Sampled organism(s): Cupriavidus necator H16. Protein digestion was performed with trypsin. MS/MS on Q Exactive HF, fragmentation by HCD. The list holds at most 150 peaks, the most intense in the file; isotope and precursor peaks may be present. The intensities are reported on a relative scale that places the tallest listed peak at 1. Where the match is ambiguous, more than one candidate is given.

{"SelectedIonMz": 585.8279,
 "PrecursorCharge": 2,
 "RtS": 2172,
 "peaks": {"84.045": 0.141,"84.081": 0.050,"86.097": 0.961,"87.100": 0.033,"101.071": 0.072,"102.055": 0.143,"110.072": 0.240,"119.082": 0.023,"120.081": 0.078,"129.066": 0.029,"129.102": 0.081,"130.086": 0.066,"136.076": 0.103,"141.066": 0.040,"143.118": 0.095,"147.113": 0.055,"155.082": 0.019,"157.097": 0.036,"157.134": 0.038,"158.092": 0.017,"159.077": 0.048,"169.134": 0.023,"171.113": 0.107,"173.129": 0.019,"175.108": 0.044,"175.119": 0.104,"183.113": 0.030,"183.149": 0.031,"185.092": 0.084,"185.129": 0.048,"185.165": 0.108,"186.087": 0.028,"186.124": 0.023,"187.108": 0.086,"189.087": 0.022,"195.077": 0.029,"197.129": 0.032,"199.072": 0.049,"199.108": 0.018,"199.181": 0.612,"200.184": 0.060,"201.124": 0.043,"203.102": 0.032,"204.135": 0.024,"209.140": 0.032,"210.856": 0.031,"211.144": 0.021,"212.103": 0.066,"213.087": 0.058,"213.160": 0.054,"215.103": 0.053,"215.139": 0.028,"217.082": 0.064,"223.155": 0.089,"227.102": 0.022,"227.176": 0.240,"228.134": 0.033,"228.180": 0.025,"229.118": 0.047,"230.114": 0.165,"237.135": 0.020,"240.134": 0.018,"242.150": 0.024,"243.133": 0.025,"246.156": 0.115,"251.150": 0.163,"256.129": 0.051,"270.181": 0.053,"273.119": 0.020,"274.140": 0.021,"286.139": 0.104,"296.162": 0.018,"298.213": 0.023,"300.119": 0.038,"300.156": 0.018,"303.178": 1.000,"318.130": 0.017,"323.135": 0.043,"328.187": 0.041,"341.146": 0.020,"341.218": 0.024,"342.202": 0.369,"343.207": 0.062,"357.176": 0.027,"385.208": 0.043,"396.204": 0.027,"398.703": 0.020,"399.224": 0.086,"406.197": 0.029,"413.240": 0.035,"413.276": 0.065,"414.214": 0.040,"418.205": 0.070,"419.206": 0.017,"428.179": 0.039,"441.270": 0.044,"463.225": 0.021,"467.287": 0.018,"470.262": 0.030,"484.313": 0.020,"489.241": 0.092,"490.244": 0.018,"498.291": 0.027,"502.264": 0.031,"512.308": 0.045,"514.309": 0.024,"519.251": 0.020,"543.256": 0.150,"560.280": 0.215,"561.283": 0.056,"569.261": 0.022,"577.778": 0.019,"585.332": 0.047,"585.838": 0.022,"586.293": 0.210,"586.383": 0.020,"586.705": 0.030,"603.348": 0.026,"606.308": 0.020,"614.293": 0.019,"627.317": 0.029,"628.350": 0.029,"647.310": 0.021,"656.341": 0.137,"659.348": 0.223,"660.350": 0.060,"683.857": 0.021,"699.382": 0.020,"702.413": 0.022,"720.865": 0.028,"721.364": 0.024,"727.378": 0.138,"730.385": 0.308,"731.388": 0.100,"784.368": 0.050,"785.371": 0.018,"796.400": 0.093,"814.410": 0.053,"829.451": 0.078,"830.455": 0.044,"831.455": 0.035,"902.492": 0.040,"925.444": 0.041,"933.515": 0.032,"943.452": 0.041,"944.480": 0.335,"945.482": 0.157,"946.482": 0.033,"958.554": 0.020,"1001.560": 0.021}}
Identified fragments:
y1 +R: 175.119
y2 +Q: 303.178
y3 +N[Deamidated]: 418.205
y4 +A: 489.241
y5 +A: 560.280
y6 +V: 659.348
y7 +A: 730.385
y8 +V: 829.451
y9 +D: 944.480
b2 +LI: 227.176
b3 +D: 342.202
b4 +V: 441.270
b5 +A: 512.308
y1-NH3: 158.092
y5-NH3: 543.256
a2: 199.181
a4: 413.276
a5: 484.313
VA-CO internal: 143.118
VA internal: 171.113
DV-CO internal: 187.108
ID-CO internal: 201.124
DV internal: 215.103
ID internal: 229.118
AVA internal: 242.150
VAV internal: 270.181
DVA internal: 286.139
IDV internal: 328.187
VAVA internal: 341.218
VAAN[Deamidated] internal: 357.176
DVAV internal: 385.208
IDVA internal: 399.224
Q-NH3 immonium: 84.045
L/I immonium: 86.097
Q immonium: 101.071
L/I immonium isotope: 87.100
a2 isotope: 200.184
b2 isotope: 228.180
b3 isotope: 343.207
y3 isotope: 419.206
y4 isotope: 490.244
y5 isotope: 561.283
y6 isotope: 660.350
y7 isotope: 731.388
y8 isotope: 830.455
y8 2nd isotope: 831.455
y9 isotope: 945.482
y9 2nd isotope: 946.482
Possible sequences:
  LIDVAVAAN[Deamidated]QR (very high)
Elemental formula: C50H87N15O17; Intensity explained: 59%; Organism: Cupriavidus necator; Order not shown by the fragments: none